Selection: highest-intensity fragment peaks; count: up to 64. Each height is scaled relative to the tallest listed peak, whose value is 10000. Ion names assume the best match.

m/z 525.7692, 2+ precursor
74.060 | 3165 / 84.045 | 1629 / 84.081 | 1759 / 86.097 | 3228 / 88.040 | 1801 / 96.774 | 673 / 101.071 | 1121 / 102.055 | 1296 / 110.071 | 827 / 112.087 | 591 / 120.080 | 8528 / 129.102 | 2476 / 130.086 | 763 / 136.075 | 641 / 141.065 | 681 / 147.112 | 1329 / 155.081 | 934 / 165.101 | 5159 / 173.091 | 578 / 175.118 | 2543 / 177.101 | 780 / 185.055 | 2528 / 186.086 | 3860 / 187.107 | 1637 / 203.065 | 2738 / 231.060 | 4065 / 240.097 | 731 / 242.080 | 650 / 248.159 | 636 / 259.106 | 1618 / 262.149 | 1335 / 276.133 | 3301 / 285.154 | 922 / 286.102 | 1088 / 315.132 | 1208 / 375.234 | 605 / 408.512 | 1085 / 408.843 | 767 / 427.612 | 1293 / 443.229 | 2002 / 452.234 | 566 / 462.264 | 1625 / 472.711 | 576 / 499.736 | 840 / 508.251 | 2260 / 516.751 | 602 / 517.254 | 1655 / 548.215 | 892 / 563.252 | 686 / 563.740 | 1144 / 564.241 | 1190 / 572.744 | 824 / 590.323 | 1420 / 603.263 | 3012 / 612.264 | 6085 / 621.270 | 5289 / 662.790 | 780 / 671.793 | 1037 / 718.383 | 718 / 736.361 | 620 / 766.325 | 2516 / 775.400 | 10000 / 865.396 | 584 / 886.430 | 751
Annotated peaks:
* 175.118 = y1
* 262.149 = y2
* 375.234 = y3
* 462.264 = y4
* 590.323 = y5
* 718.383 = y6
* 775.400 = y7
* 452.234 = y8^2+
* 276.133 = b2
* 886.430 = y8-NH3
* 443.229 = y8-H2O^2+
* 259.106 = b2-NH3
* 517.254 = precursor-NH3^2+
* 84.045 = imm. Q-NH3
* 86.097 = imm. L/I
* 101.071 = imm. Q
* 112.087 = imm. R-NH3
* 120.080 = imm. F
Putative peptide: FQGQQSISR [very high, 99%]
Modifications: none
Chemical formula: C44H71N15O15
Explained intensity: 37%
Cleavages seen: 8 of 8
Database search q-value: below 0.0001
Residues whose order the peaks leave open: none

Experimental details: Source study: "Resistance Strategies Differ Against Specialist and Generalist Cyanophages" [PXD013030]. The enzyme used for digestion was trypsin. How were the spectra acquired? On Q Exactive, using HCD.